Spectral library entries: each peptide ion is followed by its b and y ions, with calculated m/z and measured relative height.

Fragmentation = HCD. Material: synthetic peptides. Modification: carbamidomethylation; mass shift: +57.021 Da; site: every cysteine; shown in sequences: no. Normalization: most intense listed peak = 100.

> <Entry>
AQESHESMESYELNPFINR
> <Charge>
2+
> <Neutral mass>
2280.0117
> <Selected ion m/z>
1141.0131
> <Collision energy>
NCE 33
#m/z intensidade atribuição
646.367 100.00 y5
682.279 57.08 b6
1252.632 55.66 y10
1599.747 46.80 y13
760.410 40.84 y6
1381.675 33.23 y11
873.494 32.23 y7
933.428 30.91 y15++
769.311 29.27 b7
553.237 28.34 b5
1165.600 28.25 y9
289.162 25.63 y2
1029.394 24.69 b9
1002.537 23.97 y8
1728.790 22.36 y14
1512.715 20.58 y12
200.103 19.02 b2
175.119 17.08 y1
1408.532 8.96 b12
402.246 8.56 y3
1116.426 8.24 b10
900.352 7.40 b8
1279.490 6.01 b11
1041.465 5.39 y17++

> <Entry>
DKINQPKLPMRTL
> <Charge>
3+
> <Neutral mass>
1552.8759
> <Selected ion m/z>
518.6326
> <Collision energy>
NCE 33
#m/z intensidade atribuição
617.344 100.00 y5
655.884 53.86 y11++
599.342 33.35 y10++
309.176 27.76 y5++
730.428 21.96 y6
132.102 17.64 y1
244.129 17.43 b2
955.576 16.36 y8
478.292 12.27 y8++
357.213 9.08 b3
300.161 8.70 b5++
469.277 7.56 b8++
520.291 6.67 y4
824.462 4.53 b7
858.523 3.76 y7
233.150 3.54 y2
389.251 2.99 y3
471.256 2.75 b4
696.367 2.70 b6
542.321 2.67 y9++
365.718 2.43 y6++
661.374 2.27 b11++
937.547 1.65 b8
719.932 1.19 y12++
412.735 1.01 b7++

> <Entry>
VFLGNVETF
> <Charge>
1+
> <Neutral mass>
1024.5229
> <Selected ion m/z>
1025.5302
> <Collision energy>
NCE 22
#m/z intensidade atribuição
630.361 100.00 b6
759.404 68.41 b7
860.451 64.79 b8
779.393 54.59 y7
531.293 30.08 b5
666.309 18.96 y6
609.288 7.87 y5
267.134 4.01 y2

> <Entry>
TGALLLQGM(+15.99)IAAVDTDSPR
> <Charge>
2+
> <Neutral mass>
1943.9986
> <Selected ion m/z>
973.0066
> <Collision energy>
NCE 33
#m/z intensidade atribuição
343.198 100.00 b4
931.448 93.51 y9
456.282 93.07 b5
230.114 84.86 b3
1248.589 84.33 y12
359.204 67.38 y3
860.411 58.79 y8
575.278 55.27 y5
1376.647 49.76 y13
690.305 49.58 y6
1044.532 41.55 y10
1489.732 35.23 y14
789.374 33.72 y7
569.366 29.54 b6
272.172 17.65 y2
1191.567 16.43 y11
159.076 12.81 b2
901.481 8.29 b9
474.231 7.51 y4
697.424 7.40 b7
1602.816 6.73 y15
175.119 5.97 y1
754.446 4.32 b8
1014.565 3.98 b10
745.369 3.78 y14++
688.827 1.21 y13++

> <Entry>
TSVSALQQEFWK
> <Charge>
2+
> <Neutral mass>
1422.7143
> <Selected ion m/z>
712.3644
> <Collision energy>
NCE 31
#m/z intensidade atribuição
1136.573 100.00 y9
865.420 66.55 y6
978.504 61.67 y7
189.087 42.97 b2
147.113 42.63 y1
1049.542 39.01 y8
737.362 31.27 y5
609.303 27.47 y4
333.192 26.42 y2
480.261 25.68 y3
618.325 19.89 y10++
1235.642 15.31 y10
375.187 15.01 b4
559.309 10.46 b6
288.155 9.69 b3
446.225 7.82 b5
944.468 7.04 b9
687.367 7.02 b7
568.790 5.95 y9++
815.426 5.81 b8
433.214 3.61 y6++

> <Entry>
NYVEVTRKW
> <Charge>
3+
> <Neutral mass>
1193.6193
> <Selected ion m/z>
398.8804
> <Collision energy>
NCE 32
#m/z intensidade atribuição
689.409 100.00 y5
818.452 84.33 y6
590.341 66.11 y4
205.097 49.41 y1
345.208 34.33 y5++
459.264 32.01 y7++
409.730 29.91 y6++
489.293 26.42 y3
295.674 14.01 y4++

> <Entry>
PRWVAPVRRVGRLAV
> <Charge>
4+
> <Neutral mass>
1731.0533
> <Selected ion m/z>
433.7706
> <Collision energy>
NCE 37
#m/z intensidade atribuição
254.161 100.00 b2
440.240 72.41 b3
118.086 66.50 y1
561.865 42.29 y10++
597.383 33.69 y11++
515.320 32.13 b13+++
515.330 32.13 y5
610.346 26.00 b5
493.640 24.39 y13+++
431.614 21.79 y12+++
614.398 21.04 y6
646.917 16.54 y12++
189.123 14.59 y2
305.677 14.58 b5++
342.561 13.12 y9+++
425.591 12.63 b11+++
220.624 12.44 b3++
374.912 11.77 y10+++

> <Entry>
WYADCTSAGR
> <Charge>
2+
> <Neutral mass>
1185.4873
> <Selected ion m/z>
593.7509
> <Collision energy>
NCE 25
#m/z intensidade atribuição
837.352 100.00 y8
350.150 25.49 b2
766.315 24.66 y7
1000.415 22.72 y9
651.288 15.54 y6
491.257 10.71 y5
390.210 9.62 y4
421.187 6.76 b3
536.214 6.28 b4
232.140 5.33 y2
303.178 4.25 y3
500.711 3.42 y9++
175.119 1.24 y1
419.180 1.08 y8++
696.245 0.90 b5
326.148 0.31 y6++
884.324 0.28 b7